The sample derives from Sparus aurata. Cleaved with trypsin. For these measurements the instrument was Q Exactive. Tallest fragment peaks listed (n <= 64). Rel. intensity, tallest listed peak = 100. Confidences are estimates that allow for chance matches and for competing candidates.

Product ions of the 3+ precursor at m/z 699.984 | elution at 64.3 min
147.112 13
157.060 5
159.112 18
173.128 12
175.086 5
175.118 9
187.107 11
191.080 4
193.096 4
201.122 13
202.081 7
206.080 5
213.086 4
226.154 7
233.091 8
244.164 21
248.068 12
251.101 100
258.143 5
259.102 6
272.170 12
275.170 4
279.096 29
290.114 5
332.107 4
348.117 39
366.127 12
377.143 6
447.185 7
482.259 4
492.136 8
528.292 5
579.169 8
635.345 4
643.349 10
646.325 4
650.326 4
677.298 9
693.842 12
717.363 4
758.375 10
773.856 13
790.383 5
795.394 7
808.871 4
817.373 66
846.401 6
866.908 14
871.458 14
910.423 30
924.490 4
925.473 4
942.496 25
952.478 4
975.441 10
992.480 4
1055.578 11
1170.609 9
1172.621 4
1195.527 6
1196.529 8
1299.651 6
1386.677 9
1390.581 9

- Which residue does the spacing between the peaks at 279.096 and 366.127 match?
  The interval measures 87.031 and matches serine (S), residue mass 87.032.

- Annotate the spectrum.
  y1+ 147.112
y2+ 244.164
y5+ 643.349
y6+ 758.375
y7+ 871.458
y8+ 942.496
y9+ 1055.578
y9++ 528.292
y10+ 1170.609
y11+ 1299.651
y11++ 650.326
y12+ 1386.677
y12++ 693.842
y13++ 773.856
y14++ 817.373
y15++ 866.908
y16++ 910.423
b2+ 279.096
b3+ 366.127
y2-H2O+ 226.154
y8-H2O+ 924.490
y8-NH3+ 925.473
b3-H2O+ 348.117
b4-H2O+ 447.185
a2+ 251.101
int SV-CO 159.112
int SV 187.107
int SC[Carbamidomethyl] 248.068
int SED 332.107
int C[Carbamidomethyl]SED 492.136

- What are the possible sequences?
  DYSVSC[Carbamidomethyl]SEDIAIDRENPK
Assignment confidence: firm

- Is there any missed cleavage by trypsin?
  1, located after R14.

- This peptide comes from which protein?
  N-acetylgalactosamine kinase (GALK2, A0A671VW61), residues 94 to 111.